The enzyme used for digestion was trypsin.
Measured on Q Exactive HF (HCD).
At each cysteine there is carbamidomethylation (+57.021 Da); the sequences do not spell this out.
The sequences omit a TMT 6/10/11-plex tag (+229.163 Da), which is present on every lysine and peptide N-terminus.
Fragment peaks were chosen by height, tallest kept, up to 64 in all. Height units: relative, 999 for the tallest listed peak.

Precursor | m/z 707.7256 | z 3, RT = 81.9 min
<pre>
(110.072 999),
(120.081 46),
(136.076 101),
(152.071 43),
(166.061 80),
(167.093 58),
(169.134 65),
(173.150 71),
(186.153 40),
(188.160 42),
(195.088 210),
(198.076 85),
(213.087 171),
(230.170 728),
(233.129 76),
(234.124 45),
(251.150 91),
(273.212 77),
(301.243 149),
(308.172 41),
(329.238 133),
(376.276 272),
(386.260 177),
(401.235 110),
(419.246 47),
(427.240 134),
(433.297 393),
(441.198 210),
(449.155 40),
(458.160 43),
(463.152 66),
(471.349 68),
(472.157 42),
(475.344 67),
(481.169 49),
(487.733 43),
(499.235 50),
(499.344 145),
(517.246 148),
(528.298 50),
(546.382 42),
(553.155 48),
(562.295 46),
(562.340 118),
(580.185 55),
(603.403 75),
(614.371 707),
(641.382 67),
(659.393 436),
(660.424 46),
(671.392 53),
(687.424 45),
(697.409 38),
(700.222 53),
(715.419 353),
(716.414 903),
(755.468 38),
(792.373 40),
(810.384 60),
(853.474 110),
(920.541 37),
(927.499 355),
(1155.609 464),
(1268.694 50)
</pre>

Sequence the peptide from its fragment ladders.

Precursor m/z 707.7256 at 3+ works out to 2120.155 Da neutral mass.

y series, read from the C-terminus, beginning at water plus a proton (19.018):
y1 376.276: +357.258 = K(+229.16)
y2 433.297: +57.021 = G
y3 562.340: +129.043 = E
y4 659.393: +97.053 = P
y5 716.414: +57.021 = G
y6 853.474: +137.060 = H
From the last y ion to the whole peptide (MH+): 1267.69 = a stretch of undetermined residues

Take a proton (1.007) as the start and read the b series from the N-terminus:
b1 329.238: +328.231 = V with the terminal +229.16
b2 386.260: +57.022 = G
b3 499.344: +113.084 = L/I
b4 614.371: +115.027 = D
b5 715.419: +101.048 = T
b7 927.499: +212.080 = perhaps D + P (order unknown)
b9 1155.609: +228.110 = perhaps D + L/I, or E + V, or M + P (order unknown)
b10 1268.694: +113.085 = L/I

Sequence with mass gaps: VGLDT<212.080><228.110>LHGPEGK. L is written for L/I.

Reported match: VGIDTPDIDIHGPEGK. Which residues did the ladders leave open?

212.080 = PD (calculated 212.080)
228.110 = ID (calculated 228.111)
Its calculated mass is 2120.152 Da, and the precursor gives 2120.155.

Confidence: confident, 99%
Fragment annotation: 110.072 [imm H]; 167.093 [internal-HG-CO]; 195.088 [internal-HG]; 213.087 [internal-PD]; 230.170 [tag ion]; 251.150 [internal-IH]; 301.243 [a(1)]; 308.172 [internal-IHG]; 329.238 [b(1)]; 376.276 [y(1)]; 386.260 [b(2)]; 427.240 [y(6)++]; 433.297 [y(2)]; 441.198 [internal-PDID]; 471.349 [a(3)]; 499.344 [b(3)]; 562.340 [y(3)]; 614.371 [b(4)]; 641.382 [y(4)-H2O]; 659.393 [y(4)]; 687.424 [a(5)]; 697.409 [b(5)-H2O]; 715.419 [b(5)]; 716.414 [y(5)]; 853.474 [y(6)]; 927.499 [b(7)]; 1155.609 [b(9)]; 1268.694 [b(10)]